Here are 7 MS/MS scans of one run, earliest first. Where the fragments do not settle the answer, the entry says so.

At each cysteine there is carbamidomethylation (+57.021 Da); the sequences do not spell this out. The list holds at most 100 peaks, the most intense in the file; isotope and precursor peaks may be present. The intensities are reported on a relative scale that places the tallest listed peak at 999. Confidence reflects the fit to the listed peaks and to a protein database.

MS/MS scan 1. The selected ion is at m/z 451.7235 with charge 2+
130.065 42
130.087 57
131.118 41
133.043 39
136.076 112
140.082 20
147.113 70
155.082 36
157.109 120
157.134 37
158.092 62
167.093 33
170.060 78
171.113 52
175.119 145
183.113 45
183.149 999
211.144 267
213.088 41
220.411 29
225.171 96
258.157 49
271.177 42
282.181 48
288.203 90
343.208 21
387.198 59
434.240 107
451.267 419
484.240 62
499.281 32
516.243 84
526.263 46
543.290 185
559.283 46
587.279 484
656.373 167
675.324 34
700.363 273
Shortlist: {"RTEEPDR": 0.65, "RETPEDR": 0.25}
More than one peptide fits the precursor and some of the fragments.
Fragment ions (top candidate): y1 at 175.119; y1-18 at 157.109; b4 at 516.243; y1-17 at 158.092; b3 at 387.198; b2 at 258.157

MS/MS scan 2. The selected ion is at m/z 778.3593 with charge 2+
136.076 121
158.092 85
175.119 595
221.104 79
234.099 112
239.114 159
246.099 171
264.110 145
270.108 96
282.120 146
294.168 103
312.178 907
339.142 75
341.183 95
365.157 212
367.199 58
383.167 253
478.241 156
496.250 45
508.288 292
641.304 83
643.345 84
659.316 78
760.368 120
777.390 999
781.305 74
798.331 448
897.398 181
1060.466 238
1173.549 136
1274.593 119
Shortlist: {"GSHTLYVPNCDHR": 0.99}
PTMs: only the fixed ones | Mass error: +2.8 ppm | Backbone bonds with an ion: 7 of 12 | Stretches of unproven order: G1-H3, P8-D11
Fragment ions: y2 at 312.178; y1 at 175.119; y6 at 798.331; b4 at 383.167; y8 at 1060.466; b4-18 at 365.157; y7 at 897.398; internal HT at 239.114; b5-18 at 478.241; b3 at 282.120; b3-18 at 264.110; y9 at 1173.549; imm(Y) at 136.076; y10 at 1274.593; y2-18 at 294.168; y1-17 at 158.092; b6-18 at 641.304; internal HT-18 at 221.104; b6 at 659.316; y6-17 at 781.305; b5 at 496.250

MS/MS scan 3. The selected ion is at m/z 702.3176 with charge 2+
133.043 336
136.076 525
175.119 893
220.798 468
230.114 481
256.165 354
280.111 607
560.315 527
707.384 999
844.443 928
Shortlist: {"CFDHHFLQGSR": 0.90}
PTMs: only the fixed ones | Mass error: +0.4 ppm | Backbone bonds with an ion: 4 of 10 | From protein: Coagulation factor XIII B chain (F13B, A0A9L0S2P1) | Protein positions: 608-618 | Stretches of unproven order: C1-H4, L7-S10
Fragment ions: y6 at 707.384; y7 at 844.443; y1 at 175.119; a2 at 280.111; y5 at 560.315; a1 at 133.043

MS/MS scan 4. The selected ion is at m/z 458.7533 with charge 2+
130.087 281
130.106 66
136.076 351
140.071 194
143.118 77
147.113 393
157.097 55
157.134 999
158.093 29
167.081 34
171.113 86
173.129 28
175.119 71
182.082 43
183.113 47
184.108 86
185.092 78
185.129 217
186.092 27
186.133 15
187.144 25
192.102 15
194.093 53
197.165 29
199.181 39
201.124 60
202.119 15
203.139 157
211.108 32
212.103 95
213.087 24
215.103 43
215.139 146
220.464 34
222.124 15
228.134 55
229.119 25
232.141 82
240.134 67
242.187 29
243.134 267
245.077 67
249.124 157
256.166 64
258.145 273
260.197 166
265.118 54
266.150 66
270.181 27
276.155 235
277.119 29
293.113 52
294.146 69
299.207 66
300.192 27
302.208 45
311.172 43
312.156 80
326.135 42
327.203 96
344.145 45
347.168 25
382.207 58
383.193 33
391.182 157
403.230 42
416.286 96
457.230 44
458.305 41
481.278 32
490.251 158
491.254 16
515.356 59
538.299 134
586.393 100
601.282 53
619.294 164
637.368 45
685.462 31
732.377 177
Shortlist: {"AIIEVDEK": 0.99}
PTMs: none | Mass error: +0.8 ppm | Backbone bonds with an ion: 6 of 7 | From protein: Serpin family A member 10 (SERPINA10, A0A5F5Q4D2) | Protein positions: 418-425 | Stretches of unproven order: A1-I2
Fragment ions: a2 at 157.134; y1 at 147.113; y1-17 at 130.087; y2-18 at 258.145; internal IE at 243.134; y2 at 276.155; b2 at 185.129; y6 at 732.377; y5 at 619.294; y4 at 490.251; y3 at 391.182; internal IE-28 at 215.139; internal DE at 245.077; internal EV-28 at 201.124; y5-18 at 601.282; internal EVD at 344.145; internal IEVD at 457.230; internal VD at 215.103; internal EVD-18 at 326.135; internal EV-18 at 211.108; internal EV at 229.119; y4 13C at 491.254; b2 13C at 186.133

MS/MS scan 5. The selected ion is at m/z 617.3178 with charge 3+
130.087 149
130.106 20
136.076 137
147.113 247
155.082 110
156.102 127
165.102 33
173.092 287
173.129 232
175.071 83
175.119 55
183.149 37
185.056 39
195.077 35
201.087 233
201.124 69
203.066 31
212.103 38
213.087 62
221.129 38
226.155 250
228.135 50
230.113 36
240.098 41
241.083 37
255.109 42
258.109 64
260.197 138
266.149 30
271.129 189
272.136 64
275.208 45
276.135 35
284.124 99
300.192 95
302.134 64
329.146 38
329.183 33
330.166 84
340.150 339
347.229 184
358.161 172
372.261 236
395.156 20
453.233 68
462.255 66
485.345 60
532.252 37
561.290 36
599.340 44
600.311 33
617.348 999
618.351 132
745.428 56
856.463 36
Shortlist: {"AETVQEATFQMELPKK": 0.90}
PTMs: none | Mass error: +1.3 ppm | Backbone bonds with an ion: 7 of 15 | From protein: Inter-alpha-trypsin inhibitor heavy chain 4 (ITIH4, A0A3Q2H3F6) | Protein positions: 137-152 | Stretches of unproven order: A1-E2, V4-Q10, M11-E12
Fragment ions: a2 at 173.092; y1 at 147.113; y3 at 372.261; b2 at 201.087; y1-17 at 130.087; b3-18 at 284.124; internal ETV at 330.166; b3 at 302.134; y4 at 485.345; y6 at 745.428; y2 at 275.208; internal QEA at 329.146; y7-17 at 856.463; internal TVQ at 329.183

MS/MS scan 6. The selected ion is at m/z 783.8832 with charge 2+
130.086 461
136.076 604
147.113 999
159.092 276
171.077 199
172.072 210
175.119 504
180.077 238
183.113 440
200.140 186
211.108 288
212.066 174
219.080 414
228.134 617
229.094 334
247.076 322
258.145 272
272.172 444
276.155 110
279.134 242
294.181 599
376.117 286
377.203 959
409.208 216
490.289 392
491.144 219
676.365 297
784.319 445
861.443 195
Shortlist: {"LNNGGSYNAWITEK": 0.99}
PTMs: none | Mass error: +2.8 ppm | Backbone bonds with an ion: 7 of 13 | From protein: Coagulation factor V (F5, F7DZ01) | Protein positions: 1981-1994 | Stretches of unproven order: L1-N2, N3-Y7, N8-A9
Fragment ions: y1 at 147.113; y3 at 377.203; b2 at 228.134; imm(Y) at 136.076; y1-17 at 130.086; y4 at 490.289; internal NN at 229.094; y5 at 676.365; b2-17 at 211.108; imm(W) at 159.092; y2-18 at 258.145; internal NG at 172.072; y7 at 861.443; a2 at 200.140; y2 at 276.155

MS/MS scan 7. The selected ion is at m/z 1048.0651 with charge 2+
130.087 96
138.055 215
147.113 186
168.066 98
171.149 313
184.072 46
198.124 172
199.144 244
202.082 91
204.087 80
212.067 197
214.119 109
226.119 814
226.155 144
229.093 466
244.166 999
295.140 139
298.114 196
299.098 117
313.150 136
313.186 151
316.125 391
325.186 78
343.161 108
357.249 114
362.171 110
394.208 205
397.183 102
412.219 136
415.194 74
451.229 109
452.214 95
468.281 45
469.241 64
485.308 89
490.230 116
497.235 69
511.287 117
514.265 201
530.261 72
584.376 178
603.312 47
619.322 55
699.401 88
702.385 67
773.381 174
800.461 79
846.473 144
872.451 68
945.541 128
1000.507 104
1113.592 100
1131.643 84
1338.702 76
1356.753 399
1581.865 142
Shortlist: {"VVNNSPQPQSVVFDVQIPK": 0.99}
PTMs: none | Mass error: +2.2 ppm | Backbone bonds with an ion: 13 of 18 | From protein: Inter-alpha-trypsin inhibitor heavy chain 2 (ITIH2, F7DAF6) | Protein positions: 94-112 | Stretches of unproven order: N4-S5, P6-Q7, P8-Q9, S10-V11
Fragment ions: y2 at 244.166; y12 at 1356.753; internal NNS at 316.125; a2 at 171.149; b2 at 199.144; b5 at 514.265; internal NNS-18 at 298.114; y1 at 147.113; y5 at 584.376; b3 at 313.186; y2-18 at 226.155; y7 at 846.473; y14 at 1581.865; internal SPQ-18 at 295.140; internal SPQ at 313.150; internal PQSV at 412.219; y8 at 945.541; internal PQSVV at 511.287; internal FDVQ at 490.230; y3 at 357.249; internal VFD at 362.171; internal PQPQ at 451.229; internal DVQ at 343.161; y1-17 at 130.087; y4 at 485.308; y6 at 699.401; y10 at 1131.643; internal VNNS at 415.194; b5-17 at 497.235; y4-17 at 468.281

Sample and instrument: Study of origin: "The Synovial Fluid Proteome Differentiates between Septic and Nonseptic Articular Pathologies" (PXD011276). Sample organism: Equus caballus. Recorded for this sample: material: synovial fluid; health: osteoarthritis; extract: ProteoMiner low-abundance protein enrichment, on-bead tryptic digest. Protease for the digest: trypsin. The peptides were measured on Q Exactive.